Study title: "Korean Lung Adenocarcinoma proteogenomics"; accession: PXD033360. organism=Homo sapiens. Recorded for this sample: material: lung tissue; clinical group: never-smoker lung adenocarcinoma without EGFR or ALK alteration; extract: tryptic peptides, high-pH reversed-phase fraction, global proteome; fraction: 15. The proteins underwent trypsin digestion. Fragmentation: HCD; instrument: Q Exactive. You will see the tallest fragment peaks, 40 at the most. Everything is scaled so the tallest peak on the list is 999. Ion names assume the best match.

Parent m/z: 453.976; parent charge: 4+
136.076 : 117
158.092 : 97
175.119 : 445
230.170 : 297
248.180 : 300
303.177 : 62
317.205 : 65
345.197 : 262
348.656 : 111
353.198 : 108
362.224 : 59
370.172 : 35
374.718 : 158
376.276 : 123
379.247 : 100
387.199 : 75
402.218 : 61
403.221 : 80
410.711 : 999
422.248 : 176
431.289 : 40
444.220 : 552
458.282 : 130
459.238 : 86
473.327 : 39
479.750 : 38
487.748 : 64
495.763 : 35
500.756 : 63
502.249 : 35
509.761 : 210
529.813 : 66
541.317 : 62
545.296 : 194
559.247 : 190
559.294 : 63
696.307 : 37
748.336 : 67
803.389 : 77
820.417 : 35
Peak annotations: 175.119: y1, 387.199: y3, 444.220: y4, 559.247: y5, 696.307: y6, 348.656: y6²⁺, 370.172: y10³⁺, 353.198: b4²⁺, 820.417: b5, 410.711: b5²⁺, 459.238: b6²⁺, 509.761: b7²⁺, 559.294: b8²⁺, 158.092: y1-NH3, 803.389: b5-NH3, 500.756: b7-H2O²⁺, 230.170: tag ion
Putative peptide: [+229.1629]-GFRDDPTVHDGPDR
Confidence in the match: 0.99
Mods: a TMT 6/10/11-plex tag on the N-terminus; Share of listed intensity explained: 60%; Protein's organism: Homo sapiens; Measured neutral mass: 1811.875 Da; Stretches of unproven order: G1-D4, P12-D13